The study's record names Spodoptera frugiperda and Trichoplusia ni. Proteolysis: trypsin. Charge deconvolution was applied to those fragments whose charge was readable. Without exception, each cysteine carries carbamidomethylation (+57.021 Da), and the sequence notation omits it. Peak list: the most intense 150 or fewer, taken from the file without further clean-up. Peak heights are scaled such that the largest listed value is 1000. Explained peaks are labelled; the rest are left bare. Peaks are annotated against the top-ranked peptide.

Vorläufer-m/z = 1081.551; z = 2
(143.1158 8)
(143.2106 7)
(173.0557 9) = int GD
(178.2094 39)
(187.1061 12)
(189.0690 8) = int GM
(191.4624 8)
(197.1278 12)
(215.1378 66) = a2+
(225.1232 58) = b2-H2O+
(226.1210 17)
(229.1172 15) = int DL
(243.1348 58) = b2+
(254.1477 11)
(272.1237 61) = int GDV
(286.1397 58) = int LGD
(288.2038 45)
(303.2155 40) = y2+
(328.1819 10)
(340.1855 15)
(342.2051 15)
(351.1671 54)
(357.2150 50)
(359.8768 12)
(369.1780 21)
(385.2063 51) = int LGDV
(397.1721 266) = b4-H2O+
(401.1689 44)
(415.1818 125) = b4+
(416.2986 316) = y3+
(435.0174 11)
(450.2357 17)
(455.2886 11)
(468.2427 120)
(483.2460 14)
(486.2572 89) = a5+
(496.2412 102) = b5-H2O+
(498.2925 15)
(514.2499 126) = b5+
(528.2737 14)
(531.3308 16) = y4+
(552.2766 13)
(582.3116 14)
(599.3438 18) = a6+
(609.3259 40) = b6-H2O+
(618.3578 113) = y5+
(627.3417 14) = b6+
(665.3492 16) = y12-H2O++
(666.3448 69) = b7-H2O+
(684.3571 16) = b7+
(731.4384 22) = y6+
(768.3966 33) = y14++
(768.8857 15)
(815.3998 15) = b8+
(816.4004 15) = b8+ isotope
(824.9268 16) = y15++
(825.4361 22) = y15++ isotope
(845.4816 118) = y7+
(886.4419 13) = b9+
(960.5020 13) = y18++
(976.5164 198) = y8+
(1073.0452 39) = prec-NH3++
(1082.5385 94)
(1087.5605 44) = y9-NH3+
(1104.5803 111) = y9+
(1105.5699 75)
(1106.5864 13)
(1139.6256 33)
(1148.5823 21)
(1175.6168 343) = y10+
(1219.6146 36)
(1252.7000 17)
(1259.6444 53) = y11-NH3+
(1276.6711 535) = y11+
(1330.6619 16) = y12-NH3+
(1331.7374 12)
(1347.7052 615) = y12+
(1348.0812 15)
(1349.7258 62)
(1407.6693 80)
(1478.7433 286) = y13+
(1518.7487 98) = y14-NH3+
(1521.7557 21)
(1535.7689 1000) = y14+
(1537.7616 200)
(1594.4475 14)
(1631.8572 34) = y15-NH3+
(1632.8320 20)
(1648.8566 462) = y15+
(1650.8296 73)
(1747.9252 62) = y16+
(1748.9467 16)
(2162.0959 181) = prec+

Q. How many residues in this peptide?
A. Peptide length = 20 residues.

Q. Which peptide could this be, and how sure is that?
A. ELGDVLGMATAQMNISDLRK
Probability correct: 99%
Alternative assignments: none in contention

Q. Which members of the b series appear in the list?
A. b2, b4, b5, b6, b7, b8 and b9.

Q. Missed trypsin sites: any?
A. 1 altogether: after R19.

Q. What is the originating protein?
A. G-protein-signaling modulator 2 (LOC113504072, A0A7E5WP89, Trichoplusia ni), residues 353 to 372.

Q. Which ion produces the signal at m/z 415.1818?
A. The annotation at m/z 415.1818 is b4+, which stands for the first 4 residues (ELGD), charge 1+.